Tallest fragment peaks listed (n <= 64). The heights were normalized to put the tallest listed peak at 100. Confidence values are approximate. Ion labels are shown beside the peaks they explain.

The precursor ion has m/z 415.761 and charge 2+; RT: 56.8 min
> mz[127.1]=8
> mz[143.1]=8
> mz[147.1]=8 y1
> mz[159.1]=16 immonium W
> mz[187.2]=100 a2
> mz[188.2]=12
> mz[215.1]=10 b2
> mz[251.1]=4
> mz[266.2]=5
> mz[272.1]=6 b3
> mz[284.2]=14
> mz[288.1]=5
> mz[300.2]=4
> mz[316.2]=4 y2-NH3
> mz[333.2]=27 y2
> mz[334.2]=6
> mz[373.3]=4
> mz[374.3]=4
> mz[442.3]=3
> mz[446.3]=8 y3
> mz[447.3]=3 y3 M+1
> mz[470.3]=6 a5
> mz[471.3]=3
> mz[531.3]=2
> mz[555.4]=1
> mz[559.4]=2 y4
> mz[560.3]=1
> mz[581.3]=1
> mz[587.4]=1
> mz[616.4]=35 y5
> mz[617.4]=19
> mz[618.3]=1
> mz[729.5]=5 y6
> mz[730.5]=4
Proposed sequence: TLGLLWK [0.99]
PTMs: none
Elemental formula: C41H67N9O9
Explained intensity: 67%
Bond coverage: 6 of 6
Organism: Mus musculus
Neutral mass: 829.507 Da
Stretches of unproven order: none

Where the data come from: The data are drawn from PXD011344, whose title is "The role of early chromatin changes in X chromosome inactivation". The sample was prepared from Mus musculus. The sample: strain: TX1072 female embryonic stem cell line or derived clone; material: embryonic stem cell nuclear extract; extract: anti-FLAG immunoprecipitation, on-bead digest. The digestion used trypsin. Run on Orbitrap Fusion, fragmented with HCD. Low-resolution MS/MS; allow 0.5 m/z on fragment masses.